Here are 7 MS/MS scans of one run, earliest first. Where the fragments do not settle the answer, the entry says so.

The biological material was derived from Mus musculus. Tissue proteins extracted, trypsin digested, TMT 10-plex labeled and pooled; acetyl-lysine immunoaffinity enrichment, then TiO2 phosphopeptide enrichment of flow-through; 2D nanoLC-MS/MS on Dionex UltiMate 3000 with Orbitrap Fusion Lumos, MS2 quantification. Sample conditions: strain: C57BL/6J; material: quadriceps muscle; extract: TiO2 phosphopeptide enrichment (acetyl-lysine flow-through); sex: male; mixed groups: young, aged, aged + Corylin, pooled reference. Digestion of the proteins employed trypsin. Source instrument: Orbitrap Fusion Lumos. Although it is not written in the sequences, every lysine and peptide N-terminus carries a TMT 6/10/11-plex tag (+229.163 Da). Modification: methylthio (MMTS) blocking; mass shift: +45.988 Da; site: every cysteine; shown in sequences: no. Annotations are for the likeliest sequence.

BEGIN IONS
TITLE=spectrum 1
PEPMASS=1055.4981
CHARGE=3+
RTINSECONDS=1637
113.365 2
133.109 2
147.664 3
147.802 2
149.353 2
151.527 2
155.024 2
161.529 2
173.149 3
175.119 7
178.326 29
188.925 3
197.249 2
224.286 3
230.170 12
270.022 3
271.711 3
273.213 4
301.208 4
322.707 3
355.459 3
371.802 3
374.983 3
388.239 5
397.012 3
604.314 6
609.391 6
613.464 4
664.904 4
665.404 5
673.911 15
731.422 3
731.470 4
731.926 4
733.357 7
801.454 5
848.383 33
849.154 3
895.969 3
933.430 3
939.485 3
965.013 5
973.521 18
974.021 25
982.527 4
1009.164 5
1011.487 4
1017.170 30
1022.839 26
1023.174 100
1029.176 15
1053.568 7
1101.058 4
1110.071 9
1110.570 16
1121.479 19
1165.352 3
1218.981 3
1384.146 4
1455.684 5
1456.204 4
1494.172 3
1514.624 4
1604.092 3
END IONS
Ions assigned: 175.119 (y1 +R) | 731.470 (y5) | 609.391 (y7++ +KE) | 673.911 (y8++ +E) | 731.422 (y9++ +D) | 982.527 (y15++) | 301.208 (b1 +A) | 388.239 (b2 +S) | 604.314 (b4 +SE) | 733.357 (b5 +E) | 848.383 (b6 +D) | 664.904 (y8-H2O++) | 665.404 (y8-NH3++) | 801.454 (y11-H2O++) | 973.521 (y15-H2O++) | 974.021 (y15-NH3++) | 1110.071 (y18-H3PO4++) | 273.213 (a1) | 1022.839 (precursor-H3PO4+++) | 230.170 (whole tag) | 731.926 (y9++ M+1) | 1110.570 (y18-H3PO4++ M+1)
Leading candidate: ASSEEDGT[Phospho]N[Deamidated]GASEASDEKEAAGKR
Probability: 85%
From protein: Very-long-chain (3R)-3-hydroxyacyl-CoA dehydratase 1 (Hacd1, Q9QY80) | Species: Mus musculus

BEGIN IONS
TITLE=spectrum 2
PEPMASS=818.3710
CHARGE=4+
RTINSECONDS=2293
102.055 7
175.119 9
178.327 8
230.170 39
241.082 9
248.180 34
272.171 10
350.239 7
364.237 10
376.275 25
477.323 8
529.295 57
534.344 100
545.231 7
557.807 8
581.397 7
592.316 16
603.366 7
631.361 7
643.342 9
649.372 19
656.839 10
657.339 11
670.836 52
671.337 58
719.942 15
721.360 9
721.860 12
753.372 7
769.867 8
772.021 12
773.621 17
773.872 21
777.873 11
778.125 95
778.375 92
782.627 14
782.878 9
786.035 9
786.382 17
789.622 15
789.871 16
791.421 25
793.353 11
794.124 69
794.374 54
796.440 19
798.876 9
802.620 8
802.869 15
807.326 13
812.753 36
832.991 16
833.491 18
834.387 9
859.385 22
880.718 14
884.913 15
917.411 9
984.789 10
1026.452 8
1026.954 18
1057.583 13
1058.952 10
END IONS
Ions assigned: 376.275 (y1 +K) | 477.323 (y2 +T) | 534.344 (y3 +G) | 649.372 (y4 +N[Deamidated]) | 796.440 (y5 +F) | 670.836 (y10++) | 364.237 (b4++) | 1057.583 (b7 +NTD) | 529.295 (b7++) | 557.807 (b8++ +G) | 631.361 (y4-H2O) | 793.353 (y12-NH3++) | 581.397 (b3-NH3) | 592.316 (b9-H3PO4++) | 656.839 (b10-H3PO4++) | 721.360 (b11-H3PO4++) | 102.055 (imm. E) | 230.170 (whole tag) | 657.339 (b10-H3PO4++ M+1) | 671.337 (y10++ M+1) | 721.860 (b11-H3PO4++ M+1)
Leading candidate: RVIENTDGS[Phospho]EEEM[Oxidation]DARDSDFN[Deamidated]GTK
Probability: 90%
From protein: Myosin-11 (Myh11, O08638) | Species: Mus musculus

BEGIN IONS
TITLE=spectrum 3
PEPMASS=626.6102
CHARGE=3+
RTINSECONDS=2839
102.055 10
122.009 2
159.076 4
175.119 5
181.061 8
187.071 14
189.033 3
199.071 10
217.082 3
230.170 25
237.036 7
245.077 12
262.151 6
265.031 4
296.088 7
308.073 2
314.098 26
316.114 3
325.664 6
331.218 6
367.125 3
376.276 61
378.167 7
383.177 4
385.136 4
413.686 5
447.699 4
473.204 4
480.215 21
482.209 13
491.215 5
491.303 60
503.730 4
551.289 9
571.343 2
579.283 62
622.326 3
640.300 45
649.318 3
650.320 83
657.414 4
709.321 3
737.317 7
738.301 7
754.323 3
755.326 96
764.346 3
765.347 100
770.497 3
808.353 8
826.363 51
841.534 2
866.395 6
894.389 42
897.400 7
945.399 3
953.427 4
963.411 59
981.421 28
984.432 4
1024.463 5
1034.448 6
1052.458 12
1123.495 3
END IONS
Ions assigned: 376.276 (y1 +K) | 491.303 (y2 +D) | 640.300 (y3 +C) | 755.326 (y4 +N[Deamidated]) | 378.167 (y4++) | 826.363 (y5 +A) | 413.686 (y5++) | 897.400 (y6 +A) | 984.432 (y7 +S) | 331.218 (b1 +T) | 480.215 (b2 +C) | 579.283 (b3 +V) | 650.320 (b4 +A) | 765.347 (b5 +D) | 894.389 (b6 +E) | 981.421 (b7 +S) | 1052.458 (b8 +A) | 1123.495 (b9 +A) | 737.317 (y4-H2O) | 738.301 (y4-NH3) | 808.353 (y5-H2O) | 963.411 (b7-H2O) | 1034.448 (b8-H2O) | 551.289 (a3) | 622.326 (a4) | 866.395 (a6) | 953.427 (a7) | 1024.463 (a8) | 159.076 (int. SA) | 187.071 (int. AD) | 199.071 (int. ES-H2O) | 217.082 (int. ES) | 237.036 (int. N[Deamidated]C-CO) | 245.077 (int. DE) | 265.031 (int. N[Deamidated]C) | 316.114 (int. ADE) | 102.055 (imm. E) | 230.170 (whole tag)
Leading candidate: TCVADESAAN[Deamidated]CDK
Probability: 99%
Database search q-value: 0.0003 | From protein: Albumin (Alb, P07724) | Species: Mus musculus

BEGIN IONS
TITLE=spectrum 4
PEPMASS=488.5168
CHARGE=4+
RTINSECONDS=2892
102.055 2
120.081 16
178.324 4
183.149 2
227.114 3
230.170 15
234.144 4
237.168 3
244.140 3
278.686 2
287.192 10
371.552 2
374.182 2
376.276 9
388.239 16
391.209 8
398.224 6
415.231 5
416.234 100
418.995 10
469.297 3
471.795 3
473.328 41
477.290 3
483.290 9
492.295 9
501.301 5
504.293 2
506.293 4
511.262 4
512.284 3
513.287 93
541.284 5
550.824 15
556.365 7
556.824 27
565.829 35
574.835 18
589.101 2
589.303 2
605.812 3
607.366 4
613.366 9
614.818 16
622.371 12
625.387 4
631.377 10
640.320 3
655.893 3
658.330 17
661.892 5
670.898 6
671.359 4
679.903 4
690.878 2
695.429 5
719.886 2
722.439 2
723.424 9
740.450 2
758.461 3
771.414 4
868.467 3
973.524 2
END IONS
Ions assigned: 376.276 (y1 +K) | 473.328 (y2 +P) | 237.168 (y2++) | 541.284 (y7++) | 614.818 (y8++ +F) | 671.359 (y9++ +L) | 719.886 (y10++ +P) | 287.192 (b1 +G) | 416.234 (b2 +E) | 513.287 (b3 +P) | 723.424 (b5 +PL) | 556.365 (y3-H3PO4) | 278.686 (y3-H3PO4++) | 740.450 (y5-H3PO4) | 492.295 (y7-H3PO4++) | 565.829 (y8-H3PO4++) | 605.812 (y8-H2O++) | 622.371 (y9-H3PO4++) | 670.898 (y10-H3PO4++) | 398.224 (b2-H2O) | 690.878 (b11-H3PO4++) | 388.239 (a2) | 695.429 (a5) | 244.140 (int. SR) | 391.209 (int. FSR) | 504.293 (int. LFSR) | 102.055 (imm. E) | 120.081 (imm. F) | 230.170 (whole tag)
Leading candidate: GEPPLFSRPST[Phospho]PK
Probability: 85%
Competing matches: GEPPLFS[Phospho]RPSTPK - 15%
The site of the modification is ambiguous.
From protein: Striated muscle-specific serine/threonine-protein kinase (Speg, Q62407) | Species: Mus musculus | Cleavage: one end was not made by the enzyme

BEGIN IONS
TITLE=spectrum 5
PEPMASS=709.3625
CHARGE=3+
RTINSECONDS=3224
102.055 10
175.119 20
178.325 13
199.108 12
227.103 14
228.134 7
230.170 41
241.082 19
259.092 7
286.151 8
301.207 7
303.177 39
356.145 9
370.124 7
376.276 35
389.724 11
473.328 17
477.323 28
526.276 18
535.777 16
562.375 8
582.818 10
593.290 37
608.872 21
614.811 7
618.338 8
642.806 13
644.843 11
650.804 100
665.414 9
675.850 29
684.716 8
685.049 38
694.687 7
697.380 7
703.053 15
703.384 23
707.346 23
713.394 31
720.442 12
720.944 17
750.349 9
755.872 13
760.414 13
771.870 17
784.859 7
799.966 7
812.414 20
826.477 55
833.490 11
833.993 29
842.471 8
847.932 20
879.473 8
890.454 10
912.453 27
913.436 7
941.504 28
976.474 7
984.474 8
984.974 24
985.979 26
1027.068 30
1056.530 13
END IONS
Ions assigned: none
Leading candidate: not identified

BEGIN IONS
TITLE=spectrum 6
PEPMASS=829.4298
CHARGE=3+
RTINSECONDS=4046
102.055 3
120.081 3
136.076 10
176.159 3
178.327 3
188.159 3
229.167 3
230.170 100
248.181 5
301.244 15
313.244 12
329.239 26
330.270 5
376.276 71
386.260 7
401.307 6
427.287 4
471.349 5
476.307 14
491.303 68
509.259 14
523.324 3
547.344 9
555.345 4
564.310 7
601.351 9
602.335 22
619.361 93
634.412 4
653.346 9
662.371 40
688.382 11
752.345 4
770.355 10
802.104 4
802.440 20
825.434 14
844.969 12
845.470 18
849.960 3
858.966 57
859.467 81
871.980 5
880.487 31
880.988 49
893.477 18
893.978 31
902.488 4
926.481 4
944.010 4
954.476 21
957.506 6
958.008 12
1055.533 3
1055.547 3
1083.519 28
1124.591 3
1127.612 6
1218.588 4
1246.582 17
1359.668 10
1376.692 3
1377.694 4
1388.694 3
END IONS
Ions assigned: 376.276 (y1 +K) | 491.303 (y2 +D) | 619.361 (y3 +Q) | 329.239 (b1 +V) | 476.307 (b2 +F) | 547.344 (b3 +A) | 662.371 (b4 +D) | 825.434 (b5 +Y) | 954.476 (b6 +E) | 1083.519 (b7 +E) | 1246.582 (b8 +Y) | 1359.668 (b9 +I) | 858.966 (b10++ +K) | 601.351 (y3-H2O) | 602.335 (y3-NH3) | 849.960 (b10-H2O++) | 301.244 (a1) | 926.481 (a6) | 1218.588 (a8) | 471.349 (int. IK) | 634.412 (int. YIK) | 102.055 (imm. E) | 120.081 (imm. F) | 136.076 (imm. Y) | 230.170 (whole tag) | 859.467 (b10++ M+1)
Leading candidate: VFADYEEYIKCQDK at M+2
Probability: 99%
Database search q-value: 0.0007 | From protein: Glycogen phosphorylase, muscle form (Pygm, Q9WUB3) | Species: Mus musculus

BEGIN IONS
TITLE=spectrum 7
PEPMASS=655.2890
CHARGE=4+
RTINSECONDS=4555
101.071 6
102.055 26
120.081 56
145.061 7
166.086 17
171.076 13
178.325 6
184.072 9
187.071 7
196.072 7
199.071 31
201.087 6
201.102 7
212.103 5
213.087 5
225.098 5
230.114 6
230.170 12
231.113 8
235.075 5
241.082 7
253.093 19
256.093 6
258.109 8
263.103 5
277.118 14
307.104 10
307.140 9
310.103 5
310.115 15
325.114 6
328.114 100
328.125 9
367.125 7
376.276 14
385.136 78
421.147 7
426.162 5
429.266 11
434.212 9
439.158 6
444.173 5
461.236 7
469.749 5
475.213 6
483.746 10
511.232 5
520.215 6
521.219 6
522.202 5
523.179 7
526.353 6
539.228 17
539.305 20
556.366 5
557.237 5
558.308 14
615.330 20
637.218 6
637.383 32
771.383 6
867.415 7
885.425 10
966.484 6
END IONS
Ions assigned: 166.086 (y1 +F) | 429.266 (b3 +AGA) | 558.308 (b4 +E) | 615.330 (b5 +G) | 277.118 (y2-H2O) | 771.383 (b7-H3PO4) | 885.425 (b8-H3PO4) | 101.071 (imm. Q) | 102.055 (imm. E) | 120.081 (imm. F) | 230.170 (whole tag)
Leading candidate: AGAEGS[Phospho]SNVFSM[Oxidation]FDQTQIQEF
Probability: 45%
Competing matches: AGAEGSS[Phospho]NVFSM[Oxidation]FDQTQIQEF - 30%; AGAEGSSNVFS[Phospho]M[Oxidation]FDQTQIQEF - 10%; AGAEGSSNVFSM[Oxidation]FDQT[Phospho]QIQEF - 5%
The site of the modification is ambiguous.
From protein: Myosin regulatory light chain 11 (Myl11, P97457) | Species: Mus musculus